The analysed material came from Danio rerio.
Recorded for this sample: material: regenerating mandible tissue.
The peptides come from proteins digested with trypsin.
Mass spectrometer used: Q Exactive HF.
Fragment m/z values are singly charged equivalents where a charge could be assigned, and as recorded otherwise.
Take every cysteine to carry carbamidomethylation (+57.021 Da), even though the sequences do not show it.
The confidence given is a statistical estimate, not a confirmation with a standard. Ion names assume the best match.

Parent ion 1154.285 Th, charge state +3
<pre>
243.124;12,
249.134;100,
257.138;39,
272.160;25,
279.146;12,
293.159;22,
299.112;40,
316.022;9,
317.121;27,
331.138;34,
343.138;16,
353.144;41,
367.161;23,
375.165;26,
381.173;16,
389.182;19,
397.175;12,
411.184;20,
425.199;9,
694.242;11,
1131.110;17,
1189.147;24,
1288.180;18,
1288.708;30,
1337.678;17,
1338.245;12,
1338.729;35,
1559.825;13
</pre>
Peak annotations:
m/z 1131.11: y21^2+
m/z 1288.71: y24^2+
m/z 1338.25: y25^2+
m/z 1559.83: y30^2+
m/z 272.16: b3
Sequences that fit:
  SIAAGGTDIVTVDGAN(+0.98)VFTGGLNNYLLRPIIAEK [20%]
  SIAAGGTDIVTVDGANVFTGGLNN(+0.98)YLLRPIIAEK [15%]
  SIAAGGTDIVTVDGANVFTGGLN(+0.98)NYLLRPIIAEK [15%]
The fragments leave the site open.
Observed mass: 3459.833 Da